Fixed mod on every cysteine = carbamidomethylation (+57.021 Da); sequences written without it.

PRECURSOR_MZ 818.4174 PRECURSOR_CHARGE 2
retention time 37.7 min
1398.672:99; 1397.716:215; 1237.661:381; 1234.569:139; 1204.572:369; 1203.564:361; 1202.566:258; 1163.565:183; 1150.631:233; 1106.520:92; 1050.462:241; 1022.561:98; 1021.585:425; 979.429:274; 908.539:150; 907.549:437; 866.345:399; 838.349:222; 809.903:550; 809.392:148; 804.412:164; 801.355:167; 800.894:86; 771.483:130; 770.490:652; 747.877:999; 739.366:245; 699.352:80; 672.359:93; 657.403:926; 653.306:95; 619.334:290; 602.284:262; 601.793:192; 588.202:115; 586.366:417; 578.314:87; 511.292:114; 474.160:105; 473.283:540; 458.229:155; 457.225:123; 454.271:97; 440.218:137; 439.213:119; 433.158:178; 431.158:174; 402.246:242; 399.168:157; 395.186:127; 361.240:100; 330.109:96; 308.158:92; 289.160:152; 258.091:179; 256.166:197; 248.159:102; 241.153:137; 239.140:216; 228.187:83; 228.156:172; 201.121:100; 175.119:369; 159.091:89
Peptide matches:
  [Formyl]-LPCSENHLALALNR - 85%
Mods: formylation on the N-terminus | Elemental formula: C69H114N22O22S | Share of listed intensity explained: 64% | Cleavages seen: 13 of 13 | Protein's organism: Equus caballus | Neutral mass: 1634.820 Da
Assignments: y1 at 175.119 | b2 at 239.140 | ALA internal at 256.166 | PC internal at 258.091 | y2 at 289.160 | b3 at 399.168 | y3 at 402.246 | y8²⁺ at 454.271 | y4 at 473.283 | y9²⁺ at 511.292 | y5 at 586.366 | y11²⁺ at 619.334 | y6 at 657.403 | y12²⁺ at 699.352 | y13-NH3²⁺ at 739.366 | y13²⁺ at 747.877 | y7 at 770.490 | parent-NH3²⁺ at 809.903 | a7 at 838.349 | b7 at 866.345 | y8 at 907.549 | b8 at 979.429 | y9 at 1021.585 | b9 at 1050.462 | y10 at 1150.631 | b10 at 1163.565 | b11 at 1234.569 | y11 at 1237.661

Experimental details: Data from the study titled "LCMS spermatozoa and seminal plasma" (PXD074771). Source organism: Equus caballus. Experimental condition: material: seminal plasma. Cleaved with trypsin. Fragmentation was carried out by HCD, with Q Exactive HF as the instrument.